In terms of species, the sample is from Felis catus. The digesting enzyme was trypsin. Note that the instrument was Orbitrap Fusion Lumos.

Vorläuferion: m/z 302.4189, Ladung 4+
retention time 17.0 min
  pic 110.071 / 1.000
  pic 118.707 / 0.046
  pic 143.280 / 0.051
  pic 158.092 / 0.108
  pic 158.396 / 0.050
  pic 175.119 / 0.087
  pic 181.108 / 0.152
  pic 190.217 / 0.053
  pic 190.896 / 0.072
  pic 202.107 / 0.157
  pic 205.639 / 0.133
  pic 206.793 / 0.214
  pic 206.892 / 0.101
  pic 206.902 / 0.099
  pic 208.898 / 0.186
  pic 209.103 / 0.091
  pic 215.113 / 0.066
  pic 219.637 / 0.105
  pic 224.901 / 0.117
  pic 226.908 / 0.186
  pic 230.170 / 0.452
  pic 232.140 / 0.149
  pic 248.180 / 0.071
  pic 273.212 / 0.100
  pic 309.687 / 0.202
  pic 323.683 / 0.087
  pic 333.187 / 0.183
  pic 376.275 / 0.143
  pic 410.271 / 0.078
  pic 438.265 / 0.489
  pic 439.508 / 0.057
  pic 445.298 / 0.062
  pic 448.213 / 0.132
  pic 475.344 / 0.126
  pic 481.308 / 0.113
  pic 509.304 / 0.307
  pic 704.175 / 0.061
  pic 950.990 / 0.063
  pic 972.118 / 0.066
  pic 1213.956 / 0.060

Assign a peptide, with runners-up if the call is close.
#1 [+229.1629]-AHAHLDTGR, probability 0.99

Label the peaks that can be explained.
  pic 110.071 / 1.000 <imm(H)>
  pic 118.707 / 0.046 <?>
  pic 143.280 / 0.051 <?>
  pic 158.092 / 0.108 <y1-NH3+>
  pic 158.396 / 0.050 <?>
  pic 175.119 / 0.087 <y1+>
  pic 181.108 / 0.152 <int. HA-CO>
  pic 190.217 / 0.053 <?>
  pic 190.896 / 0.072 <?>
  pic 202.107 / 0.157 <?>
  pic 205.639 / 0.133 <?>
  pic 206.793 / 0.214 <?>
  pic 206.892 / 0.101 <?>
  pic 206.902 / 0.099 <?>
  pic 208.898 / 0.186 <?>
  pic 209.103 / 0.091 <int. HA>
  pic 215.113 / 0.066 <y2-NH3+>
  pic 219.637 / 0.105 <b2++>
  pic 224.901 / 0.117 <?>
  pic 226.908 / 0.186 <?>
  pic 230.170 / 0.452 <tag ion>
  pic 232.140 / 0.149 <y2+>
  pic 248.180 / 0.071 <?>
  pic 273.212 / 0.100 <a1+>
  pic 309.687 / 0.202 <?>
  pic 323.683 / 0.087 <b4++>
  pic 333.187 / 0.183 <y3+>
  pic 376.275 / 0.143 <?>
  pic 410.271 / 0.078 <a2+>
  pic 438.265 / 0.489 <b2+>
  pic 439.508 / 0.057 <?>
  pic 445.298 / 0.062 <?>
  pic 448.213 / 0.132 <y4+>
  pic 475.344 / 0.126 <?>
  pic 481.308 / 0.113 <a3+>
  pic 509.304 / 0.307 <b3+>
  pic 704.175 / 0.061 <?>
  pic 950.990 / 0.063 <?>
  pic 972.118 / 0.066 <?>
  pic 1213.956 / 0.060 <?>

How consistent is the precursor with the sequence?
That is an error of -0.3 ppm, since the calculated m/z is 302.4190.

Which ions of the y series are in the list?
y1, y2, y3 and y4.

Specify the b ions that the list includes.
b2, b3 and b4.

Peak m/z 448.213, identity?
The identity of the m/z 448.213 peak is y4+: the last 4 residues (DTGR), charge 1+.